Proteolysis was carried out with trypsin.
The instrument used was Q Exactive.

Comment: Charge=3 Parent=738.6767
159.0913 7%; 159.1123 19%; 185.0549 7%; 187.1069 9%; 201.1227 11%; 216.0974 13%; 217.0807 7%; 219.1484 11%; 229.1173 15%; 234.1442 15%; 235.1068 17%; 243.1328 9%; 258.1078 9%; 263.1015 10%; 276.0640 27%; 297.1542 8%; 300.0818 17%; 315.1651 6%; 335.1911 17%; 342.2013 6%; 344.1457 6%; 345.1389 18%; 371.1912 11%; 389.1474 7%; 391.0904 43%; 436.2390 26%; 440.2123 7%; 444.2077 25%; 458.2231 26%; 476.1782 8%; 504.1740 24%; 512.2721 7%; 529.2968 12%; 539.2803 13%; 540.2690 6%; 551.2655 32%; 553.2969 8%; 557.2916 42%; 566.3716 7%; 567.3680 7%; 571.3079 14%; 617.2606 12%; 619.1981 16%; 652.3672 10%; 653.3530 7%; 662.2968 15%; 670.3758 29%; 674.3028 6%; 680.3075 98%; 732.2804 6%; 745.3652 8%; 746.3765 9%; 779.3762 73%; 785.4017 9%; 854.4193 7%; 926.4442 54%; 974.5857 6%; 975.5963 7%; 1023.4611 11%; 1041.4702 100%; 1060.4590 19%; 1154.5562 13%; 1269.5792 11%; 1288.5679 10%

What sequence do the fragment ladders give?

Neutral mass 2213.008 Da (precursor m/z 738.6767, 3+).

y ions: C-terminus first, starting mass water plus a proton (19.018):
y2 234.1442: +215.1264 = maybe K + S; order not shown
y3 335.1911: +101.0469 = T
y4 436.2390: +101.0479 = T
y5 551.2655: +115.0265 = D
y6 680.3075: +129.0420 = E
y7 779.3762: +99.0687 = V
y8 926.4442: +147.0680 = F
y9 1041.4702: +115.0260 = D
y10 1154.5562: +113.0860 = L/I
y11 1269.5792: +115.0230 = D
Mass difference, last y ion to MH+: 944.44 = a gap that this step does not resolve

b ladder as read from the N-terminus, with a proton (1.007) as the base:
b2 187.1069: +186.0996 = maybe S + V; order not shown
b3 315.1651: +128.0582 = Q
b4 444.2077: +129.0426 = E
b5 557.2916: +113.0839 = L/I
b6 670.3758: +113.0842 = L/I
b7 785.4017: +115.0259 = D
b9 1060.4590: +275.0573 = maybe C(+57.02) + D; order not shown
b11 1288.5679: +228.1089 = maybe D + L/I, or E + V, or M + P; order not shown

Joining the ladders at b 785.4017 and y 1269.5792: 160.04 = C(+57.02)

So far the sequence reads <186.0996>QELLDC[Carbamidomethyl]DLDFVEDTT<215.1264>, with masses in place of the unread parts. Each L may be isoleucine.

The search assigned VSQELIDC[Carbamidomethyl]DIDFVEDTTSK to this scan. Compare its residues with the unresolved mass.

- VS: calculated 186.100, observed 186.0996
- SK: calculated 215.127, observed 215.1264
Calculated mass 2213.005 Da; observed 2213.008 Da.

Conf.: very high, 99%
Assigned peaks: {"a2+": 159.1123, "b2+": 187.1069, "internal ID-CO": 201.1227, "internal SQ": 216.0974, "internal DT": 217.0807, "internal ID": 229.1173, "y2+": 234.1442, "internal DF-CO": 235.1068, "internal EL": 243.1328, "internal QE": 258.1078, "internal DF": 263.1015, "internal DC[Carbamidomethyl]": 276.0640, "b3-H2O+": 297.1542, "b3+": 315.1651, "y3+": 335.1911, "internal LID": 342.2013, "internal DID": 344.1457, "internal SQE": 345.1389, "internal QEL": 371.1912, "internal IDC[Carbamidomethyl]": 389.1474, "internal DC[Carbamidomethyl]D": 391.0904, "y4+": 436.2390, "b4+": 444.2077, "internal SQEL": 458.2231, "internal IDC[Carbamidomethyl]D": 504.1740, "a5+": 529.2968, "b5-H2O+": 539.2803, "b5-NH3+": 540.2690, "y5+": 551.2655, "b5+": 557.2916, "b6-H2O+": 652.3672, "b6-NH3+": 653.3530, "y6-H2O+": 662.2968, "b6+": 670.3758, "y6+": 680.3075, "y7+": 779.3762, "b7+": 785.4017, "y8+": 926.4442, "y9-H2O+": 1023.4611, "y9+": 1041.4702, "b9+": 1060.4590, "y10+": 1154.5562, "y11+": 1269.5792, "b11+": 1288.5679}